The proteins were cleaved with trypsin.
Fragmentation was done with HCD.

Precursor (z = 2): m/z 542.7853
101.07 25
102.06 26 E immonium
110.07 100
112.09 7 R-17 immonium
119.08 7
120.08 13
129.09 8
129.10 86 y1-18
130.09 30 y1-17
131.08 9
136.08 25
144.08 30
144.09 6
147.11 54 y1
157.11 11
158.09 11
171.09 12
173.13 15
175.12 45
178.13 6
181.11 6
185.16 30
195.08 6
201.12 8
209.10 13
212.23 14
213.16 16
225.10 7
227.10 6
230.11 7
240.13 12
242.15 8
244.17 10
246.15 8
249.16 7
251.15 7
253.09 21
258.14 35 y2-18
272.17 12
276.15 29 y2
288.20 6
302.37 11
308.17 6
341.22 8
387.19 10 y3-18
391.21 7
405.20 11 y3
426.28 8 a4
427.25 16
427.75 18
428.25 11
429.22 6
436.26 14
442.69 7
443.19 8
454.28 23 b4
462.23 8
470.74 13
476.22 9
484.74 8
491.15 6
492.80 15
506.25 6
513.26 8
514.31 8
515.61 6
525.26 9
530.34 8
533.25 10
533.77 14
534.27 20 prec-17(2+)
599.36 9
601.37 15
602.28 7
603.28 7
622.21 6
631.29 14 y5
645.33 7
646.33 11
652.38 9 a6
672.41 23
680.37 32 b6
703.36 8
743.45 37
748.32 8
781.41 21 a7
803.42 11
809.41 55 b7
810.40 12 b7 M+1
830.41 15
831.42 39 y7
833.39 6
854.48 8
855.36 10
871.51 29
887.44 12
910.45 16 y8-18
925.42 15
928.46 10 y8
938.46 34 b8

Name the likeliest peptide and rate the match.
RPSLPEEEK (99%)